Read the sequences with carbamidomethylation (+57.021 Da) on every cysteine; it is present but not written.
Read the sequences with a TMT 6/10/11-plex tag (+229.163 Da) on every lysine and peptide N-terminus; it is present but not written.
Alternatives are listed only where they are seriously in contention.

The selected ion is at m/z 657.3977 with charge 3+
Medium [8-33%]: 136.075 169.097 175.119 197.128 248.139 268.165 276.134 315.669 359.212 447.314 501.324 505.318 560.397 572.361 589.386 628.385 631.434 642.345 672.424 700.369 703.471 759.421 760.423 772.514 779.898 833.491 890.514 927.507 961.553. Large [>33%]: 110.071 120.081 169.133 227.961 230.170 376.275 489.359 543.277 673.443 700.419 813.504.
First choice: LGTAQIPVAGSDAALK (prob. 90%)
Formula: C82[13C]8H154N20[15N]2O26
Calculated monoisotopic mass: 1969.1614 Da
Backbone bonds with an ion: 11 of 15
Order taken from the database: L1-T3, P7-V8, S11-D12
Fragment matches: 700.419: b5 | 376.275: y1 | 230.170: tag ion | 813.504: b6 | 489.359: y2 | 572.361: b4 | 560.397: y3 | 631.434: y4 | 501.324: b3 | 672.424: a5 | 890.514: y7 | 961.553: y8 | 268.165: int(PVA) | 833.491: y6

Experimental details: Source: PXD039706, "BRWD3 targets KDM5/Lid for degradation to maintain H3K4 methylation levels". The sample derives from Drosophila melanogaster. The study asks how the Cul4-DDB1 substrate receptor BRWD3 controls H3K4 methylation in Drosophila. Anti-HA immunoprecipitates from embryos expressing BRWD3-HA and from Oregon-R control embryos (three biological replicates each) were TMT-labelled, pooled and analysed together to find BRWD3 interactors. Recorded for this sample: material: embryos; time: 18-24 h after egg laying; extract: anti-HA immunoprecipitation; mixed conditions: BRWD3-HA IP and Oregon-R control IP, 3 replicates each. Proteins were subjected to digestion with trypsin. Measured on Orbitrap Fusion (HCD).